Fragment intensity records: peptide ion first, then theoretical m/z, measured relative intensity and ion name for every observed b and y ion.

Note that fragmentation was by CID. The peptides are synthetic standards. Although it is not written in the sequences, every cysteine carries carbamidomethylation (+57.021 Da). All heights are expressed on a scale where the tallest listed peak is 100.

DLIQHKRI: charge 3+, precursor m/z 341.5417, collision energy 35
132.102 1 y1
208.653 1 y3^2
229.118 12 b2
277.182 3 y4^2
288.203 1 y2
304.164 2 b5^2
341.211 1 y5^2
342.202 1 b3
368.211 1 b6^2
397.753 100 y6^2
416.298 2 y3
446.262 3 b7^2
454.295 4 y7^2
470.261 1 b4
553.357 2 y4
607.320 1 b5
681.415 1 y5

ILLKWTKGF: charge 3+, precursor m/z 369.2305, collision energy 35
166.086 1 y1
176.105 1 y3^2
223.108 1 y2
226.629 1 y4^2
227.175 11 b2
234.681 1 b4^2
319.668 1 y5^2
327.721 1 b5^2
340.259 1 b3
351.203 1 y3
378.244 1 b6^2
383.716 2 y6^2
440.258 100 y7^2
452.250 1 y4
468.354 1 b4
470.803 1 b8^2
496.800 59 y8^2
638.330 5 y5
654.434 1 b5
755.481 1 b6
766.425 1 y6
879.509 1 y7

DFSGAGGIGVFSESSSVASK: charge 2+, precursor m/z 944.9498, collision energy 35
305.182 7 y3
350.135 1 b3
404.250 3 y4
407.156 1 b4
478.193 6 b5
491.282 4 y5
535.215 4 b6
564.283 1 y11^2
578.314 8 y6
592.236 6 b7
649.335 1 y13^2
665.346 16 y7
705.320 27 b8
706.357 13 y15^2
741.875 2 y16^2
762.342 4 b9
770.386 18 y17^2
794.389 11 y8
813.902 35 y18^2
861.410 25 b10
881.421 38 y9
887.436 4 y19^2
1008.479 10 b11
1028.490 70 y10
1095.510 5 b12
1127.558 15 y11
1184.579 100 y12
1224.553 5 b13
1297.663 9 y13
1311.585 3 b14
1354.685 13 y14
1398.617 2 b15
1411.706 23 y15
1482.743 2 y16
1485.649 2 b16
1539.765 2 y17
1584.718 6 b17
1626.797 1 y18
1655.755 4 b18
1742.787 2 b19

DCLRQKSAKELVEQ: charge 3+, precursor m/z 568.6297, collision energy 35
273.129 1 b4^2
276.065 4 b2
276.119 4 y2
337.158 1 b5^2
373.208 1 y6^2
375.187 1 y3
389.149 1 b3
401.205 2 b6^2
444.721 2 b7^2
452.243 1 y8^2
480.240 2 b8^2
488.271 1 y4
516.290 2 y9^2
544.287 2 b9^2
545.250 3 b4
580.320 1 y10^2
608.809 2 b10^2
617.314 1 y5
658.370 2 y11^2
665.351 6 b11^2
673.309 3 b5
714.885 53 b12^2
714.912 53 y12^2
745.409 1 y6
779.406 100 b13^2
794.927 1 y13^2
801.404 2 b6
816.446 2 y7
888.436 1 b7
903.478 3 y8
959.473 1 b8
1087.568 1 b9
1159.632 1 y10
1216.610 1 b10

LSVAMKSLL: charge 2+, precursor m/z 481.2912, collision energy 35
201.123 29 b2
245.186 5 y2
296.180 1 y5^2
300.192 9 b3
315.686 1 b6^2
332.218 3 y3
359.202 2 b7^2
371.229 25 b4
381.233 36 y7^2
415.744 16 b8^2
424.749 6 y8^2
460.313 24 y4
502.269 8 b5
591.353 62 y5
630.364 8 b6
662.391 100 y6
717.396 11 b7
761.459 83 y7
830.480 49 b8
848.491 17 y8

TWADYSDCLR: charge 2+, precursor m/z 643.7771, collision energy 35
288.134 40 b2
288.203 40 y2
325.650 1 y5^2
359.171 10 b3
407.182 1 y6^2
448.234 1 y3
464.695 1 y7^2
474.198 4 b4
500.214 2 y8^2
563.261 7 y4
593.253 9 y9^2
637.262 4 b5
724.294 2 b6
813.356 1 y6
839.321 2 b7
928.383 33 y7
999.351 100 b8
999.420 100 y8
1112.435 3 b9
1185.499 1 y9

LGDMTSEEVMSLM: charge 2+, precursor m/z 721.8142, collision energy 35
263.142 20 y2
286.140 2 b3
350.174 19 y3
417.180 5 b4
481.215 41 y4
518.228 6 b5
580.283 27 y5
605.260 12 b6
709.326 21 y6
734.303 12 b7
838.369 11 y7
863.345 29 b8
925.401 11 y8
962.414 82 b9
1026.448 8 y9
1093.454 100 b10
1180.486 40 b11
1293.570 42 b12

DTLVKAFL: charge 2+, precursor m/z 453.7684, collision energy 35
132.102 7 y1
217.082 24 b2
279.168 11 b5^2
279.170 11 y2
289.189 1 y5^2
330.166 19 b3
345.731 7 y6^2
350.207 5 y3
388.221 11 b7^2
396.255 8 y7^2
429.234 27 b4
478.302 49 y4
557.329 3 b5
577.371 100 y5
628.366 10 b6
690.455 68 y6
775.435 56 b7
791.503 1 y7

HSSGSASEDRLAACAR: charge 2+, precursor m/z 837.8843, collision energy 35
246.156 3 y2
312.130 2 b3
369.152 3 b4
372.151 2 b8^2
406.187 4 y3
429.665 2 b9^2
456.184 2 b5
466.740 4 y8^2
477.224 9 y4
527.221 6 b6
531.261 2 y9^2
548.261 12 y5
564.257 1 b11^2
574.777 2 y10^2
599.776 4 b12^2
610.296 6 y11^2
614.253 4 b7
635.295 4 b13^2
653.812 3 y12^2
661.345 52 y6
682.323 10 y13^2
715.310 8 b14^2
725.839 41 y14^2
743.295 14 b8
750.828 15 b15^2
769.355 20 y15^2
817.446 100 y7
858.322 78 b9
932.473 18 y8
1014.424 9 b10
1061.516 3 y9
1127.508 5 b11
1148.548 1 y10
1198.545 9 b12
1219.585 1 y11
1269.582 7 b13
1306.617 1 y12
1363.638 1 y13
1429.612 3 b14
1450.670 1 y14
1500.650 18 b15
1537.702 1 y15

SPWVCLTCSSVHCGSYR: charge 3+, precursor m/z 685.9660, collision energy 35
213.111 1 y3^2
321.637 1 y5^2
338.182 1 y2
371.171 11 b3
390.166 4 y6^2
425.214 1 y3
439.701 1 y7^2
470.240 7 b4
482.236 4 y4
483.217 2 y8^2
526.733 2 y9^2
606.748 5 y10^2
630.270 1 b5
642.266 8 y5
657.272 41 y11^2
707.816 3 b12^2
713.814 13 y12^2
743.354 4 b6
779.325 6 y6
793.829 100 y13^2
816.342 1 b14^2
843.363 53 y14^2
844.402 11 b7
859.858 1 b15^2
878.394 2 y7
936.403 34 y15^2
941.389 1 b16^2
965.426 1 y8
984.929 1 y16^2
1004.433 1 b8
1052.458 1 y9
1091.465 1 b9
1178.497 1 b10
1212.488 1 y10
1277.565 1 b11
1313.536 1 y11
1426.620 1 y12